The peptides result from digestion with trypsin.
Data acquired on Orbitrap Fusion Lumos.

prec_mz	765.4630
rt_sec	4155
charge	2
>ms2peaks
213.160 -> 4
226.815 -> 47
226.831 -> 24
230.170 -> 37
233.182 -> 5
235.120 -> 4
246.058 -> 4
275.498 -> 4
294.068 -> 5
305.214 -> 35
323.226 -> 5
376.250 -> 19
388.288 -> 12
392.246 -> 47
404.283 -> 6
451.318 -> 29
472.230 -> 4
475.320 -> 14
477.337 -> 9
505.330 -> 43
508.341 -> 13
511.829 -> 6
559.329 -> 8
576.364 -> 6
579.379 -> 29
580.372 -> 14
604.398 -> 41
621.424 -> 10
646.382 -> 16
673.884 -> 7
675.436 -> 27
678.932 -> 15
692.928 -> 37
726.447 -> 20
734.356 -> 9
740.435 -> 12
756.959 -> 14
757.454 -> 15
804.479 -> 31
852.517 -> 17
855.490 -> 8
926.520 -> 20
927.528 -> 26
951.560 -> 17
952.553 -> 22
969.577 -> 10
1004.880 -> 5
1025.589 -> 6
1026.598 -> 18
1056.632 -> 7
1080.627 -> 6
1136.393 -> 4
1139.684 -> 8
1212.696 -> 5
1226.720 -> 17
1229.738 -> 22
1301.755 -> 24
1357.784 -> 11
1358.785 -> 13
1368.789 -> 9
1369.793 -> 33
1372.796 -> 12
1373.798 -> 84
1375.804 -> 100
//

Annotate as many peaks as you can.
305.21 (cleaved tag); 392.25 (b1); 477.34 (a2); 505.33 (b2); 579.38 (y2); 604.40 (b3); 675.44 (b4); 726.45 (y3); 804.48 (b5); 855.49 (y4); 926.52 (y5); 1025.59 (y6)

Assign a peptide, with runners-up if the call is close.
(tmtpro)-SIVAEFK(tmtpro)Q (99%)
Likely co-fragmented peptide: (tmtpro)-AVTYLVEK(tmtpro), charge 2, m/z 765.97; its peaks: 451.32 (y1); 475.32 (b2); 576.36 (b3); 852.52 (b5); 1056.63 (y6); 1080.63 (b7)